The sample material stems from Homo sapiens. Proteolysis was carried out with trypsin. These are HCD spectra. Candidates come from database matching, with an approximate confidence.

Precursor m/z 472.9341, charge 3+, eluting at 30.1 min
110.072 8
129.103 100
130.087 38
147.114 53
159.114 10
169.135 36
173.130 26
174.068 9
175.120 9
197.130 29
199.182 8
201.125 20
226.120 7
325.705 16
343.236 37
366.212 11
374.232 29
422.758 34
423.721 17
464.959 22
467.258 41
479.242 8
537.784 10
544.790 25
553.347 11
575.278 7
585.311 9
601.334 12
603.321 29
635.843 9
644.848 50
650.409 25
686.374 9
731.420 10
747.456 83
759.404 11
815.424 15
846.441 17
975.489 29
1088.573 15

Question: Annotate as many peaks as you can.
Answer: 129.103 y1-18; 130.087 y1-17; 147.114 y1; 169.135 internal-PV-28; 173.130 internal-SL-28; 197.130 internal-PV; 201.125 internal-SL; 343.236 y3; 366.212 y6^2; 467.258 parent-17^3; 479.242 y8-18^2; 537.784 b9^2; 544.790 y9^2; 585.311 y5-18; 601.334 y10^2; 603.321 y5; 635.843 b11^2; 644.848 y11^2; 686.374 b6; 731.420 y6; 846.441 y7; 975.489 y8; 1088.573 y9

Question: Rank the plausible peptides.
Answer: {"KSLIEDKEMPVK": 0.99}